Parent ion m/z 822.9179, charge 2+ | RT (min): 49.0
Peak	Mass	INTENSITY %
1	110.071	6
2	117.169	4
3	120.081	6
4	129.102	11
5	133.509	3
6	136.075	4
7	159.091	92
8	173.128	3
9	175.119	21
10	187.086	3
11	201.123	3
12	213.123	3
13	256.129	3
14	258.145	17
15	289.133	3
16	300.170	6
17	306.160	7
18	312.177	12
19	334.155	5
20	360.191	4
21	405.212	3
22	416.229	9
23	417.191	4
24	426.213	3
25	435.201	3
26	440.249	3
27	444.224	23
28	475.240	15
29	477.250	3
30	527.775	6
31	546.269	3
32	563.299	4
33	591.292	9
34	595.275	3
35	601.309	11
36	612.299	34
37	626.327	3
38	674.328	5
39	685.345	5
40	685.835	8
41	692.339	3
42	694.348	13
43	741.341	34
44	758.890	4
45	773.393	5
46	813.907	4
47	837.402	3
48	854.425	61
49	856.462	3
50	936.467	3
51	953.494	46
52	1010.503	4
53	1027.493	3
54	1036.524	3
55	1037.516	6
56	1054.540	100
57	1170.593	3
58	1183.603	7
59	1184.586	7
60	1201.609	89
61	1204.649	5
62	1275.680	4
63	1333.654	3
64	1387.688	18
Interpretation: SGLWFTVLEHYHR
Estimated probability: 99%
Molecular formula: C78H109N21O19
Explained intensity: 91%
Bond coverage: 10 of 12
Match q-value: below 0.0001
Neutral mass: 1643.821 Da
Order not shown by the fragments: S1-L3
Fragment annotation: y8 (1054.540), immonium W (159.091), y9 (1201.609), y6 (854.425), y7 (953.494), y4 (612.299), y5 (741.341), b4 (444.224), y1 (175.119), y10 (1387.688), b3 (258.145), y3 (475.240), y10^2+ (694.348), y2 (312.177), y9^2+ (601.309), b5 (591.292), a4 (416.229), y10-NH3^2+ (685.835), y9-H2O (1183.603), y9-NH3 (1184.586), internal WF-CO (306.160), y8^2+ (527.775), y8-NH3 (1037.516), immonium F (120.081), immonium H (110.071), internal LW (300.170), b6-H2O (674.328), b7-H2O (773.393), y10-H2O^2+ (685.345), internal WF (334.155), a5 (563.299), internal WFT-H2O (417.191), parent-H2O^2+ (813.907), immonium Y (136.075), b6 (692.339), y7^2+ (477.250), y8-H2O (1036.524), internal TV (201.123), internal WFT (435.201), internal TV-CO (173.128), b10 (1170.593), b4-H2O (426.213), y6-NH3 (837.402), y4-NH3 (595.275), b11 (1333.654), y7-NH3 (936.467)

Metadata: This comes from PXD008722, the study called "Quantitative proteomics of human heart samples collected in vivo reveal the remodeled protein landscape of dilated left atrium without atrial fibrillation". The sample originates from Homo sapiens. Sample conditions: material: right atrium biopsy; clinical group: mitral valve regurgitation; fraction: 6. Proteolytic enzyme: trypsin. The measurements used Q Exactive as the mass spectrometer and HCD for fragmentation.